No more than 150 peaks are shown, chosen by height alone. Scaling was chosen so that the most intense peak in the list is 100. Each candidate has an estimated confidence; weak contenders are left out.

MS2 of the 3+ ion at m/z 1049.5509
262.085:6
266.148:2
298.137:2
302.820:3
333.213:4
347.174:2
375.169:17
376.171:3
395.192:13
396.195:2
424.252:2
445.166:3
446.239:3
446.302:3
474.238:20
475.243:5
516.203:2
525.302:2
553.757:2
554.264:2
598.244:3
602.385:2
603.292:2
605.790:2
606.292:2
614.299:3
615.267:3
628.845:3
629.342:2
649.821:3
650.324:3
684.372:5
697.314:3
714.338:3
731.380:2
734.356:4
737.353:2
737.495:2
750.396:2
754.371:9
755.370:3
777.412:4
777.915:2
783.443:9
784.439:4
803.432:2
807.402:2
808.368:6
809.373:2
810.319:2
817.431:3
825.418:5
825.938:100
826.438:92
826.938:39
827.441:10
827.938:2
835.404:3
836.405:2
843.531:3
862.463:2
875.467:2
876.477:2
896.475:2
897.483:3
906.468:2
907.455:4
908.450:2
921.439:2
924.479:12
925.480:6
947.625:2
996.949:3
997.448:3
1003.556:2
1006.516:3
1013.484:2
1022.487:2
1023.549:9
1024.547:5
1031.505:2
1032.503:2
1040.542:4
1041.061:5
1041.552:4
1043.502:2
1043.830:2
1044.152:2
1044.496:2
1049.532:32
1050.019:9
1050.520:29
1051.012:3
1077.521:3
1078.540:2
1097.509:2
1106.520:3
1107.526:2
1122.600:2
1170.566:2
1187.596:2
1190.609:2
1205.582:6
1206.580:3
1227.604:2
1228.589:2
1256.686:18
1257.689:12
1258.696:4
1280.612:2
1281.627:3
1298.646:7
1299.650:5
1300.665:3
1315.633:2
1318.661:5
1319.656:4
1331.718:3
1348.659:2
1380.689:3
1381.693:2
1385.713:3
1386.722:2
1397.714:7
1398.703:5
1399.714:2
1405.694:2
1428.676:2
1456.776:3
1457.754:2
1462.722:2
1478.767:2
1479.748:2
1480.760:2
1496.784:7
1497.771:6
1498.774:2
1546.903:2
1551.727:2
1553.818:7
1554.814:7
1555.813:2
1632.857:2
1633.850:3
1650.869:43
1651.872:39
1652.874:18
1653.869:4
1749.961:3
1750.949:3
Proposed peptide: M[+15.9949]NIVPIVNTNDAVVPPAEPNSDLQGVISVK, 0.99
Mods: oxidation on M1; Theoretical neutral mass: 3145.6329 Da; Mass error: -0.6 ppm; Intensity explained: 63%; Cleavages seen: 18 of 29; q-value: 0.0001; From protein: Isoform Short of Delta-1-pyrroline-5-carboxylate synthase (Aldh18a1, Q9Z110-2); Residues whose order the peaks leave open: M1-N2, P5-I6, T9-D11, P19-D22, L23-Q24, G25-V26, S28-K30
Ions assigned: y16++ at 825.938, y16++ 13C at 826.438, y16 at 1650.869, y16 13C at 1651.872, y16++ 13C2 at 826.938, b4 at 474.238, y12 at 1256.686, y16 13C2 at 1652.874, b3 at 375.169, internal-PPAE at 395.192, y12 13C at 1257.689, y16++ 13C3 at 827.441, b7 at 783.443, y15 at 1553.818, b12 at 1298.646, b14 at 1496.784, y15 13C at 1554.814, b13 at 1397.714, b2 at 262.085, b4 13C at 475.243, b12 13C at 1299.650, b6 at 684.372, y3 at 333.213, y15++ at 777.412, y16 13C3 at 1653.869, y12 13C2 at 1258.696, y16-NH3 at 1633.850, y8 at 843.531, internal-NTND at 445.166, b13-NH3 at 1380.689, y13 at 1385.713, b3 13C at 376.171, y12++ at 628.845, b12-NH3 at 1281.627, b8 at 897.483, y16-NH3++ at 817.431, y14 at 1456.776, y4 at 446.302, y17++ at 875.467, b14-NH3 at 1479.748, internal-PPA at 266.148, y13 13C at 1386.722, internal-PPAE 13C at 396.195, y15 13C2 at 1555.813, b13-NH3 13C at 1381.693, a3 at 347.174, internal-NIVP at 424.252, y15++ 13C at 777.915, internal-PAE at 298.137, b11 at 1227.604, internal-PPAEPN at 606.292, y12++ 13C at 629.342, y16-H2O at 1632.857, y6 at 602.385, b14-H2O at 1478.767, internal-PIVNT at 525.302, b14-NH3 13C at 1480.760

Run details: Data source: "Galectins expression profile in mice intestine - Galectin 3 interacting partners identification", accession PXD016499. Organism: Mus musculus. Digestion protease: trypsin. Ion dissociation was performed by HCD.